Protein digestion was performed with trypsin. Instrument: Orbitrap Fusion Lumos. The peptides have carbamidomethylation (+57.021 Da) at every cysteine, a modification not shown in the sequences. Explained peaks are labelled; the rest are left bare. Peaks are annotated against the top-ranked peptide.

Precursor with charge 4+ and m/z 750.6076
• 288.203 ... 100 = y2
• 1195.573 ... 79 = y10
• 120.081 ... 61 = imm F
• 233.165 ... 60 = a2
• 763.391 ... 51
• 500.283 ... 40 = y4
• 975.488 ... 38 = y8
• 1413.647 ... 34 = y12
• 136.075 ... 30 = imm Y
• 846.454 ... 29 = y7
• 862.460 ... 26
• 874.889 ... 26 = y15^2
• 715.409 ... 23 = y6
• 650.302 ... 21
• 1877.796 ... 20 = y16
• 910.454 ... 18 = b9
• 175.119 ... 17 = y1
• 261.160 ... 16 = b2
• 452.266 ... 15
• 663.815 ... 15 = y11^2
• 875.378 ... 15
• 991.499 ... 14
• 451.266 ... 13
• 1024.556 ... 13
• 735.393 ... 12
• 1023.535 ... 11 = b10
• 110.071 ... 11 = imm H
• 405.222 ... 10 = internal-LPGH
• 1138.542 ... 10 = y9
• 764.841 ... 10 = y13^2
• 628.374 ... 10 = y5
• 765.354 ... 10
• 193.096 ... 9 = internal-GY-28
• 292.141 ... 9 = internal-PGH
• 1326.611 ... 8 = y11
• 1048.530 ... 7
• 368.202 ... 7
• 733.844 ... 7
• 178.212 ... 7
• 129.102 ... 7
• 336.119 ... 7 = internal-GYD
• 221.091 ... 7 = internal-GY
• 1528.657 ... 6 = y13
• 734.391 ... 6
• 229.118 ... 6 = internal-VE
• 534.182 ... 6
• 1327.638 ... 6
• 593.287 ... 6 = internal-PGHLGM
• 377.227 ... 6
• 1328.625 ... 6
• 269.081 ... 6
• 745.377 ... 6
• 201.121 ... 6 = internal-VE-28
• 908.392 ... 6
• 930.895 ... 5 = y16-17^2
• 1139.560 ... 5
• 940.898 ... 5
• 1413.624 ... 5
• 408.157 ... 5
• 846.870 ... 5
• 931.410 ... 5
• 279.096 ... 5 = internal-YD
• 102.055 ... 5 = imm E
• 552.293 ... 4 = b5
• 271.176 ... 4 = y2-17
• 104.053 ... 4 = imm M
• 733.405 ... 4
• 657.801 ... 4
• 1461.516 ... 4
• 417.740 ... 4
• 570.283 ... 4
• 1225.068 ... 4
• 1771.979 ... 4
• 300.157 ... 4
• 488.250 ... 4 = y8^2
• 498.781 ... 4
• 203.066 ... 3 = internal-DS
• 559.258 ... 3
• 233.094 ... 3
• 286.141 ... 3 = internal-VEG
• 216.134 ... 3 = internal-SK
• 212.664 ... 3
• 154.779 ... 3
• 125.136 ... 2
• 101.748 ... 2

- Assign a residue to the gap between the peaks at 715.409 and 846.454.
  It works out to 131.045, which fits methionine (M) (residue mass 131.040).

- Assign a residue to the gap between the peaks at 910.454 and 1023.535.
  The gap amounts to 113.081; the matching residue is leucine or isoleucine (L/I) at residue mass 113.084.

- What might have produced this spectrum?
  FLPGHLGMGLVEGYDSMGYEMSKPDLR, firm

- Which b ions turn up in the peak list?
  b2, b5, b9 and b10.

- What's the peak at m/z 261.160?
  The signal at m/z 261.160 is annotated b2: the first 2 residues (FL), charge 1+.

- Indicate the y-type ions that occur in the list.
  y1, y2, y4, y5, y6, y7, y8, y9, y10, y11, y12, y13, y15 and y16.